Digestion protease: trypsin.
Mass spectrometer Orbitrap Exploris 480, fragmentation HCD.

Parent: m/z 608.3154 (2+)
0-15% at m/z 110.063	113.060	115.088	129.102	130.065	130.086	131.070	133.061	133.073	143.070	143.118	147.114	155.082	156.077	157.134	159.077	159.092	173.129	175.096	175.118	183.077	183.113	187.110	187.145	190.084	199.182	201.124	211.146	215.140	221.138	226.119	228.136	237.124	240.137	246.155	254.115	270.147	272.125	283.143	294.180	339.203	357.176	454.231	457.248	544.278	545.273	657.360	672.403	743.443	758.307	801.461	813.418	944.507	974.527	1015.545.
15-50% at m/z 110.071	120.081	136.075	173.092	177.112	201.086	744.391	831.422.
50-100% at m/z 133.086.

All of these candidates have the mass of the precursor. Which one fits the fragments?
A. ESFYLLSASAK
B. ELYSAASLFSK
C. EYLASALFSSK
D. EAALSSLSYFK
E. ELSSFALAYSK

Chosen: D (EAALSSLSYFK). The number of matched b and y ions is 1 for A, 1 for B, 1 for C, 11 for D and 1 for E.

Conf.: 0.99
Explained peaks: 147.114 = y1; 294.180 = y2; 457.248 = y3; 544.278 = y4; 657.360 = y5; 744.391 = y6; 831.422 = y7; 944.507 = y8; 1015.545 = y9; 201.086 = b2; 272.125 = b3; 129.102 = y1-H2O; 130.086 = y1-NH3; 813.418 = y7-H2O; 183.077 = b2-H2O; 254.115 = b3-H2O; 454.231 = b5-H2O; 173.092 = a2; 120.081 = immonium F; 136.075 = immonium Y